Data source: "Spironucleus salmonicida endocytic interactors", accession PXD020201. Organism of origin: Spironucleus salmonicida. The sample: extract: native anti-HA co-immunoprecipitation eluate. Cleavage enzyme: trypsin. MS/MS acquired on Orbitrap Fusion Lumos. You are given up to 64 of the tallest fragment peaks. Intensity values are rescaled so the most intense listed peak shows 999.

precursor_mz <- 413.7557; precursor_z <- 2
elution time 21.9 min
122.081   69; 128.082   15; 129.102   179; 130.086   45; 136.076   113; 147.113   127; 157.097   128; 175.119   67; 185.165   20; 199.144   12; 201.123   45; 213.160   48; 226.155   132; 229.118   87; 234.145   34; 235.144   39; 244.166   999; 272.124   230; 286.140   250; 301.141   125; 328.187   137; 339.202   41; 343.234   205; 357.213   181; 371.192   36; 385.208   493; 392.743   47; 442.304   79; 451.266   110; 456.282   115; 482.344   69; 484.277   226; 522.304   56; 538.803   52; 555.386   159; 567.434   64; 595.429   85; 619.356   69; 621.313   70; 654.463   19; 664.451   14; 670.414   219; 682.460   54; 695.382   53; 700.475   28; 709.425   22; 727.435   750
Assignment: VGDLVVPK (0.99)
Formula: C38H67N9O11
Error: +1.0 ppm
Bonds covered: 7 of 7
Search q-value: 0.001
Assignments:
ion	m/z
y1 +K	147.113
y2 +P	244.166
y3 +V	343.234
y4 +V	442.304
y5 +L	555.386
y6 +D	670.414
y7 +G	727.435
b2 +VG	157.097
b3 +D	272.124
b4 +L	385.208
b5 +V	484.277
y1-NH3	130.086
y2-H2O	226.155
y7-H2O	709.425
a2	129.102
a4	357.213
a5	456.282
int LV-CO	185.165
int VV	199.144
int DL-CO	201.123
int LV	213.160
int DL	229.118
int GDL	286.140
int DLV	328.187